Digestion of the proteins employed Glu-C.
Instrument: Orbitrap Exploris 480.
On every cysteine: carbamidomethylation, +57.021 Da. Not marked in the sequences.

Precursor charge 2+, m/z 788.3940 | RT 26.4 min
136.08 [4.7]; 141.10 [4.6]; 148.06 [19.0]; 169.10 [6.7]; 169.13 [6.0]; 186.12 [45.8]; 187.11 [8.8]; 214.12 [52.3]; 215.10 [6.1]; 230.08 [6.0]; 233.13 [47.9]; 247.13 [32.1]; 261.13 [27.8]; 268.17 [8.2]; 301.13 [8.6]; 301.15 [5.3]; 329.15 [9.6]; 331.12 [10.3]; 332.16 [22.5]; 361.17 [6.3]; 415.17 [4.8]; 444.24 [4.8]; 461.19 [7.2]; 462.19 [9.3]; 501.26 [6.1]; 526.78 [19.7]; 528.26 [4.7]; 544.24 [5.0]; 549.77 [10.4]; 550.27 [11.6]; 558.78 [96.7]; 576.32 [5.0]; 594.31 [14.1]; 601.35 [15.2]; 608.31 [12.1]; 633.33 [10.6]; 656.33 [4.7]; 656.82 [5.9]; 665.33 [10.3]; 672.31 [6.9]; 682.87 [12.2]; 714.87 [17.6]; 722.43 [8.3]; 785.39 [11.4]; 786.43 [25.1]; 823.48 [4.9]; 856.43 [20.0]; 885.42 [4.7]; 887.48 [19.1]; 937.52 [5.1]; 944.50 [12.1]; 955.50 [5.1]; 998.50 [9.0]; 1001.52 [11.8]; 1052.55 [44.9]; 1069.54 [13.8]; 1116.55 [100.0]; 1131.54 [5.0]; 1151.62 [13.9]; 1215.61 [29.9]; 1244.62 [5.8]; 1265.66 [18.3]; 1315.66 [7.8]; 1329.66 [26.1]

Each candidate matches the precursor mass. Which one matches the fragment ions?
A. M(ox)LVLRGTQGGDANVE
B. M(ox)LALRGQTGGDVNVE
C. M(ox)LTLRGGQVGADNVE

Choice B (M(ox)LALRGQTGGDVNVE).

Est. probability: 0.99
Ions assigned:
148.06,y1
186.12,internal VN-CO
187.11,internal DV-CO
214.12,internal VN
215.10,internal DV
230.08,internal GGD
233.13,a2
247.13,y2
261.13,b2
268.17,b3-CH4SO
329.15,internal DVN
331.12,internal TGGD
332.16,b3
361.17,y3
444.24,b8^2
501.26,b10^2
549.77,b11-H2O^2
550.27,b11-NH3^2
558.78,b11^2
601.35,b5
608.31,b12^2
656.33,b13-H2O^2
656.82,b13-NH3^2
665.33,b13^2
714.87,b14^2
722.43,b7-CH4SO
786.43,b7
823.48,b8-CH4SO
887.48,b8
937.52,b10-CH4SO
944.50,b9
1001.52,b10
1052.55,b11-CH4SO
1116.55,b11
1131.54,y11
1151.62,b12-CH4SO
1215.61,b12
1244.62,y12
1265.66,b13-CH4SO
1315.66,y13
1329.66,b13